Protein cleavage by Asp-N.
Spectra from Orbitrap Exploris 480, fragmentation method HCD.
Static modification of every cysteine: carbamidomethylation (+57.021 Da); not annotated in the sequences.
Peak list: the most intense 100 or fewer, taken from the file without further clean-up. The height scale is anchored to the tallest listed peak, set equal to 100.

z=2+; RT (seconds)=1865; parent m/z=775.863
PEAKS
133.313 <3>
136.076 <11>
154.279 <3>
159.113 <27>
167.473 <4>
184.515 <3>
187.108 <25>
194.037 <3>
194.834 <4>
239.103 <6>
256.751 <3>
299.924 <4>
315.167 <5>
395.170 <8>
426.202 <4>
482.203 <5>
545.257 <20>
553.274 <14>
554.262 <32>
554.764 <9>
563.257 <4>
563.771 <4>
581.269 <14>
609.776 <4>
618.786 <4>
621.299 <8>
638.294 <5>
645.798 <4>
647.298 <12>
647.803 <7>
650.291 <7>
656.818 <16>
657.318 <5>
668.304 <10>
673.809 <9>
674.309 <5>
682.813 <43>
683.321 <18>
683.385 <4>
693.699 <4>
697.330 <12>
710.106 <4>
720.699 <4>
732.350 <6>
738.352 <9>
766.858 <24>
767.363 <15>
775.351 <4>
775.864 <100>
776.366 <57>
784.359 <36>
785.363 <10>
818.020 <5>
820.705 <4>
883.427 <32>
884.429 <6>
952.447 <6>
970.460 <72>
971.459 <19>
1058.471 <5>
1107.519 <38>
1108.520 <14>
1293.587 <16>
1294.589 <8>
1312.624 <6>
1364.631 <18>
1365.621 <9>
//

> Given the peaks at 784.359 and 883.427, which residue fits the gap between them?
The peaks are 99.068 apart, matching valine (V) with residue mass 99.068.

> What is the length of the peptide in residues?
Its length is 16 residues.

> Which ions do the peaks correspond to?
mz,ion
239.10,y2 +YG
697.33,y7
784.36,y8 +S
883.43,y9 +V
970.46,y10 +S
1107.52,y11 +H
554.26,y11 2+
618.79,y12 2+ +E
1293.59,y13 +G
647.30,y13 2+
1364.63,y14 +A
682.81,y14 2+
732.35,y15 2+ +V
187.11,b2 +SV
315.17,b4 +AG
581.27,b6 +EH
668.30,b7 +S
621.30,b13 2+
1312.62,b14 +A
656.82,b14 2+
738.35,b15 2+ +Y
952.45,y10-H2O
545.26,y11-H2O 2+
609.78,y12-H2O 2+
638.29,y13-H2O 2+
673.81,y14-H2O 2+
426.20,b5-H2O
563.26,b6-H2O
650.29,b7-H2O
159.11,a2
553.27,a6
766.86,precursor-H2O 2+
775.86,precursor 2+
395.17,AGEH internal
136.08,Y immonium
554.76,y11 2+ 13C
647.80,y13 2+ 13C
657.32,b14 2+ 13C
674.31,y14-H2O 2+ 13C
683.32,y14 2+ 13C
767.36,precursor-H2O 2+ 13C
776.37,precursor 2+ 13C
785.36,y8 13C
884.43,y9 13C
971.46,y10 13C
1108.52,y11 13C
1294.59,y13 13C

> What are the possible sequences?
SVAGEHSVSGRSSAYG (99%)

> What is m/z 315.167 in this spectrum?
The ion b4 accounts for m/z 315.167: the first 4 residues (SVAG), charge 1+.